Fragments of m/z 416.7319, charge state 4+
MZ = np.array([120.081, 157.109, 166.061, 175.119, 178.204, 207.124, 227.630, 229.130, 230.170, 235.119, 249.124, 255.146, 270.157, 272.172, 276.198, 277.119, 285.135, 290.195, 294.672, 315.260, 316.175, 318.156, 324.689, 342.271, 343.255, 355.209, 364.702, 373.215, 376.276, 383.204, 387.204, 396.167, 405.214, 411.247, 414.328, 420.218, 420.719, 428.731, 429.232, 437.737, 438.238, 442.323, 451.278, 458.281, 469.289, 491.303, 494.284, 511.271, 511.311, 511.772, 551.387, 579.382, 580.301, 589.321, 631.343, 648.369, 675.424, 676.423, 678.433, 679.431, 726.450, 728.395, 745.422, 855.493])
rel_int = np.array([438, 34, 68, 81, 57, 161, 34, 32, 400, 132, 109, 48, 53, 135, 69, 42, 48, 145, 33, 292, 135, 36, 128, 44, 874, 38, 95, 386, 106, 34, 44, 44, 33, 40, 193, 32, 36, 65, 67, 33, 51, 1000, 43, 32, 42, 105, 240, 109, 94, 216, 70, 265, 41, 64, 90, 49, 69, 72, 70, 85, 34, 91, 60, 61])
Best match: (tmt)-LVHFEPHM(ox)RPR
Estimated confidence: very high, 99%
Other contenders: none in contention
Modified residues: a TMT 6/10/11-plex tag on the N-terminus and oxidation on M8; Formula: C72[13C]4H119N22[15N]O17S; Theoretical neutral mass: 1662.8980 Da; Matched intensity: 66%; Cleavages seen: 7 of 10; Protein: Mitochondrial amidoxime-reducing component 1 (Mtarc1, Q9CW42); Species: Mus musculus; Measured neutral mass: 1662.898 Da; Residues whose order the peaks leave open: P6-R9
Matched peaks:
- 120.08: F immonium
- 157.11: y1-H2O
- 175.12: y1
- 207.12: int PH-CO
- 230.17: intact tag
- 235.12: int PH
- 249.12: int FE-CO
- 255.15: y2-NH3
- 272.17: y2
- 277.12: int FE
- 285.14: int HF
- 290.20: b3(2+)
- 315.26: a1
- 343.26: b1
- 373.22: y6-CH4SO(2+)
- 405.21: y6(2+)
- 411.25: y3-NH3
- 414.33: a2
- 442.32: b2
- 511.31: y4-CH4SO
- 551.39: a3
- 579.38: b3
- 648.37: y5-CH4SO
- 726.45: b4
- 745.42: y6-CH4SO
- 855.49: b5

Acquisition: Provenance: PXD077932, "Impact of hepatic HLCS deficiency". The sample was obtained from Mus musculus. Sample conditions: run type: fraction series; material: liver; genotype: Hlcs floxed; time: 24 h fasted; tmt mix: eGFP-injected control and iCre-injected Hlcs liver knockout; fraction: 7. Proteins were digested with trypsin. Note that the data were acquired on Orbitrap Fusion Lumos with HCD fragmentation.